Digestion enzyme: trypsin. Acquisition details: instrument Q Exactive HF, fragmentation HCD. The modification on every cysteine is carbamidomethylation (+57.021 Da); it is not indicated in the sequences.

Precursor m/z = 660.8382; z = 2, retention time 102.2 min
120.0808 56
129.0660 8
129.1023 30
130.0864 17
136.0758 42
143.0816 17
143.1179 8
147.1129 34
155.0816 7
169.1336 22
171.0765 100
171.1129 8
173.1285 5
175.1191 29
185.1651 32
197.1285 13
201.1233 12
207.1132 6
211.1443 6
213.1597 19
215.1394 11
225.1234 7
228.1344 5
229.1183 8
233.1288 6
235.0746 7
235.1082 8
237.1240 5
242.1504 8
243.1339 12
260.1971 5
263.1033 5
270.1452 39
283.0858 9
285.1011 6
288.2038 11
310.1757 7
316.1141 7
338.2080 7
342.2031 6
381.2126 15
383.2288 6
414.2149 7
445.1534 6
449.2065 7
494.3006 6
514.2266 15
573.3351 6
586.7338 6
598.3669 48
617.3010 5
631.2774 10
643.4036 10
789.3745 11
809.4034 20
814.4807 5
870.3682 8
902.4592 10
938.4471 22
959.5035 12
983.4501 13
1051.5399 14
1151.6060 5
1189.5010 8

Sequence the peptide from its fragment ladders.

A precursor at m/z 660.8382 with charge 2+ means a neutral mass of 1319.662 Da.

Beginning at water plus a proton (19.018), read the y ions from the C-terminus:
y1 147.1129: +128.0951 = K
y2 310.1757: +163.0628 = Y
y3 381.2126: +71.0369 = A
y4 494.3006: +113.0880 = L/I
y 809.4034: +315.1028 = a gap that fits E + W (order open)
y 938.4471: +129.0437 = E
y 1051.5399: +113.0928 = L/I
Final y -> MH+: 269.13 = a gap of unknown composition

b series from the N-terminal end, starting value H+ (1.007):
b1 171.0765: +170.0692 = Q with the terminal +42.01
b2 270.1452: +99.0687 = V
b3 383.2288: +113.0836 = L/I

That gives [+42.0106]-QVLE<gap 315.1028>LAYK; these steps do not settle the rest. Mass does not tell L from I, so L stands for either.

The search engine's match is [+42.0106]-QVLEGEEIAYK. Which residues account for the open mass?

315.1028 Da is GEE, whose residues add up to 315.107.
Whole peptide: calculated 1319.661 Da, measured 1319.662.

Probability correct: 0.90
Interpreted peaks: 129.1023 y1-H2O; 130.0864 y1-NH3; 136.0758 immonium Y; 143.0816 a1; 147.1129 y1; 171.0765 b1; 242.1504 a2; 270.1452 b2; 310.1757 y2; 316.1141 int EGE; 342.2031 int VLE; 381.2126 y3; 383.2288 b3; 445.1534 int EGEE; 494.3006 y4; 809.4034 y7; 938.4471 y8; 1051.5399 y9